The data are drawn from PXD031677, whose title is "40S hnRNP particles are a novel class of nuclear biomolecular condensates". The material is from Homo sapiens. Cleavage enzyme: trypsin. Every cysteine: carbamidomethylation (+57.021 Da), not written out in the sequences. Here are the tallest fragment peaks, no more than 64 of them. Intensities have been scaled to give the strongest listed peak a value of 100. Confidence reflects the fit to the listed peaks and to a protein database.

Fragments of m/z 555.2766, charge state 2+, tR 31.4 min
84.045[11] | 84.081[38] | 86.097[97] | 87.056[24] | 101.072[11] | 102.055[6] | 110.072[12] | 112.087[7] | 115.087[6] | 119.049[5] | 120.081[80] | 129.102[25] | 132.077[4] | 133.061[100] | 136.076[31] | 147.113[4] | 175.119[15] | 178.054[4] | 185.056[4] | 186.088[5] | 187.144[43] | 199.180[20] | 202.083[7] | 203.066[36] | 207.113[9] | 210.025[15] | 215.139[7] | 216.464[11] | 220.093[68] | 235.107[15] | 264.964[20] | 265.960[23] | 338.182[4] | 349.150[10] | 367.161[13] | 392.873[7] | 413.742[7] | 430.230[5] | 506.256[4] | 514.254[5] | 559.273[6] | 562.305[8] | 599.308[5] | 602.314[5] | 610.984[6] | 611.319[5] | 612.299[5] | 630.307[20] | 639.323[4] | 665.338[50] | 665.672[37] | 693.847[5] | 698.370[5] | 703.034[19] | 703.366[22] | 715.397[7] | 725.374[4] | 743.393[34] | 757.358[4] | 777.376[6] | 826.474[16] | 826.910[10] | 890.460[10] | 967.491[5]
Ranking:
1. KSDVEAIFSN (prob. 99%)
Molecular formula: C48H76N12O18 | Intensity explained: 54% | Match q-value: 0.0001 | Protein: Isoform 3 of Heterogeneous nuclear ribonucleoproteins C1/C2 (HNRNPC, P07910-3) | Position in protein: 30-39 | Neutral mass: 1108.539 Da | Termini: one end was not made by the enzyme
Fragment annotation: immonium E-18 84.045; immonium K-17 84.081; immonium L/I 86.097; immonium N 87.056; immonium E 102.055; immonium F 120.081; y1 133.061; y2-18 202.083; y2-17 203.066; FS-28 internal 207.113; y2 220.093; FS internal 235.107; y3-18 349.150; y3 367.161; b4 430.230; b5 559.273; a6 602.314; b6-18 612.299; b6 630.307; a7 715.397; b7 743.393; b8 890.460